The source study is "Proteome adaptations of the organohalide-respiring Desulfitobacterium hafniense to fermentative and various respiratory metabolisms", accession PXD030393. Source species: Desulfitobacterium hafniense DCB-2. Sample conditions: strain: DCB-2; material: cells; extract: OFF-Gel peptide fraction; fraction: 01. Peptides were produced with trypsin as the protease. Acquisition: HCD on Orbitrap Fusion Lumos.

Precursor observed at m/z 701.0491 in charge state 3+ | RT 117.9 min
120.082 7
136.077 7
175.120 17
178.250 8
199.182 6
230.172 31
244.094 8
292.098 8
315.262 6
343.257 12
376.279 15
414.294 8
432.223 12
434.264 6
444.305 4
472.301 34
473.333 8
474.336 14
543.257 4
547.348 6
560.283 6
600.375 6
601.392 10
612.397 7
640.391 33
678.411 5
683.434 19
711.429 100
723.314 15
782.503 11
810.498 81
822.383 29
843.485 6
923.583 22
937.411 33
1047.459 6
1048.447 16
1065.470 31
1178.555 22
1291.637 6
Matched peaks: 175.120 y1; 230.172 cleaved tag; 244.094 int(QD); 292.098 int(M(+31.99)Q); 315.262 a1; 343.257 b1; 432.223 y4; 444.305 a2; 472.301 b2; 543.257 y5-NH3; 560.283 y5; 612.397 a4; 640.391 b4; 683.434 a5; 711.429 b5; 723.314 y6; 782.503 a6; 810.498 b6; 822.383 y7; 923.583 b7; 937.411 y8; 1047.459 y9-H2O; 1048.447 y9-NH3; 1065.470 y9; 1178.555 y10; 1291.637 y11
Top hit: (+229.16)-IEPAAVIIQDVM(+31.99)QGAER
How sure: 0.90
Formula: C87[13C]4H154N23[15N]O30S | Theoretical neutral mass: 2100.1088 Da | Matched intensity: 84% | Backbone bonds with an ion: 13 of 16 | Species: Desulfitobacterium hafniense | Precursor neutral mass: 2100.125 Da